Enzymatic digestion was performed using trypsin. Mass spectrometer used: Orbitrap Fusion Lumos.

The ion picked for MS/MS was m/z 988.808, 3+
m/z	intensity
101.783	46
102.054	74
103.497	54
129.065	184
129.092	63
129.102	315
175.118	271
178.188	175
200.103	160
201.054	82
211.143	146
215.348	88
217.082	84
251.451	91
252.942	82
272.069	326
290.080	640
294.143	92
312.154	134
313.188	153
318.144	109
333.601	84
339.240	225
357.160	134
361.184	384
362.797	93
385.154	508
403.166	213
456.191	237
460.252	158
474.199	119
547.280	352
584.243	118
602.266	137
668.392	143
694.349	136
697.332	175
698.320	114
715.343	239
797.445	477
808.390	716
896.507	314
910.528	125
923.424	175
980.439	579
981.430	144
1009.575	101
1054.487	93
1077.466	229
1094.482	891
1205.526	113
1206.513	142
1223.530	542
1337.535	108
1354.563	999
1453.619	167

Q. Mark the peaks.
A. [(175.118, "y1 +R"), (361.184, "y3 +GE"), (460.252, "y4 +V"), (547.280, "y5 +S"), (694.349, "y6 +F"), (808.390, "y7 +N"), (923.424, "y8 +D"), (980.439, "y9 +G"), (1094.482, "y10 +N"), (1223.530, "y11 +E"), (1354.563, "y12 +M"), (1453.619, "y13 +V"), (290.080, "b2 +EC(+57.02)"), (403.166, "b3 +I"), (474.199, "b4 +A"), (602.266, "b5 +Q"), (715.343, "b6 +L"), (1077.466, "y10-NH3"), (1205.526, "y11-H2O"), (1206.513, "y11-NH3"), (1337.535, "y12-NH3"), (272.069, "b2-H2O"), (385.154, "b3-H2O"), (456.191, "b4-H2O"), (584.243, "b5-H2O"), (697.332, "b6-H2O"), (698.320, "b6-NH3"), (102.054, "a1"), (200.103, "internal-AQ"), (211.143, "internal-LP"), (217.082, "internal-ES"), (313.188, "internal-IAQ"), (339.240, "internal-PLK"), (668.392, "internal-PLKLES")]

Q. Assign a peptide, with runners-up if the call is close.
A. EC(+57.02)IAQLPLKLESEVMENGDNFSVGER (very strong)

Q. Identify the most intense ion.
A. m/z 1354.563 is y12: the last 12 residues (MENGDNFSVGER), charge 1+.

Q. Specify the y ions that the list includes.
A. y1, y3, y4, y5, y6, y7, y8, y9, y10, y11, y12 and y13.

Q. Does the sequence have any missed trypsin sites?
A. Missed after K9; count 1.